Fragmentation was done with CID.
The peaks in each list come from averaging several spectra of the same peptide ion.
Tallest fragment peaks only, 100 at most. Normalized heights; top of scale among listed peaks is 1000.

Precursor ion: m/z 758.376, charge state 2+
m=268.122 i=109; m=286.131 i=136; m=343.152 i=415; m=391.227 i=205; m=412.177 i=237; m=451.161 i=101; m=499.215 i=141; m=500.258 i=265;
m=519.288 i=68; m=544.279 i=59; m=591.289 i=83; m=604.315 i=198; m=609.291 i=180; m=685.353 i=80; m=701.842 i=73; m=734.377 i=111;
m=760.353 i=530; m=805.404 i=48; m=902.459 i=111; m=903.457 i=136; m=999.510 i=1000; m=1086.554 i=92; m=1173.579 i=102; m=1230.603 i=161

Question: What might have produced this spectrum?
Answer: [Acetyl]-ATAGSSPPASQQPFK (near certain)

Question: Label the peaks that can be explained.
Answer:
b3-H2O 268.12
b3 286.13
b4 343.15
y3 391.23
b5-H2O 412.18
b6-H2O 499.22
y9^2 500.26
y4 519.29
internal PPASQQ 609.29
y14^2 701.84
y6 734.38
y7 805.40
y8 902.46
y9 999.51
y10 1086.55
y11 1173.58
y12 1230.60